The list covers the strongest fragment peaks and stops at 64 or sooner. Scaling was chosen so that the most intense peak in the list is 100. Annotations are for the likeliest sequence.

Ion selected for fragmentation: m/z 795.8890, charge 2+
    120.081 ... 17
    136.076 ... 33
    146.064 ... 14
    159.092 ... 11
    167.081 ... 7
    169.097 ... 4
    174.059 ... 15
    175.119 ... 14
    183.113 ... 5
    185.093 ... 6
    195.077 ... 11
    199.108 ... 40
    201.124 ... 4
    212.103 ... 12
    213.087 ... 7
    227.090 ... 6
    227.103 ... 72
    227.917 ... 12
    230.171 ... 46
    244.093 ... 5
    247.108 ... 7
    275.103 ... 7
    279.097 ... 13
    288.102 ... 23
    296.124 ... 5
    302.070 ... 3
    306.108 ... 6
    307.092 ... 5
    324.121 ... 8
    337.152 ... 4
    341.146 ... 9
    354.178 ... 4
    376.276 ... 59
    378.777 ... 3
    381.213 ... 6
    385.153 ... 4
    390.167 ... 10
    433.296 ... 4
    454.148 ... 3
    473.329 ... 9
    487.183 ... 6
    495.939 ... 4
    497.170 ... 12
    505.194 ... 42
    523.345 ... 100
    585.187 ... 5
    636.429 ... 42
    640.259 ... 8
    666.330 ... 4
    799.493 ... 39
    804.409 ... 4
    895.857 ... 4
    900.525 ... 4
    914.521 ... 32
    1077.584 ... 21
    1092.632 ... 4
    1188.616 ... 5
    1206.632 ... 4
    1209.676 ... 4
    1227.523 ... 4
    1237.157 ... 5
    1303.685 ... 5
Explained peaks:
376.276	y1 +K[+229.1629]
523.345	y2 +F
636.429	y3 +L
799.493	y4 +Y
914.521	y5 +D
1077.584	y6 +Y
1206.632	y7 +E
1303.685	y8 +P
174.059	b1 +[+42.0106]-M
288.102	b2 +N
385.153	b3 +P
1188.616	y7-H2O
497.170	b4-NH3
146.064	a1
199.108	internal PE-CO
212.103	internal NP
227.103	internal PE
279.097	internal YD
341.146	internal NPE
390.167	internal PEY
505.194	internal PEYD
120.081	imm(F)
136.076	imm(Y)
230.171	tag ion
Peptide candidates: {"[+42.0106]-MNPEYDYLFK[+229.1629]": 0.99}
Mods: acetylation on the N-terminus and a TMT 6/10/11-plex tag on K10; Bond coverage: 9 of 9; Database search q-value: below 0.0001; Precursor neutral mass: 1589.763 Da; Order not shown by the fragments: none

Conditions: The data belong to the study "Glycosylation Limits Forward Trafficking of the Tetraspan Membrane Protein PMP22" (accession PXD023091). Organism(s): Homo sapiens. Recorded for this sample: strain: HEK293; material: cell lysate; treatment: anti-myc co-immunoprecipitation (PMP22 bait); extract: anti-myc immunoprecipitate; method: TMT 6-plex, MudPIT LC-MS/MS. Proteins were proteolysed with trypsin. Precursor fragmentation: HCD.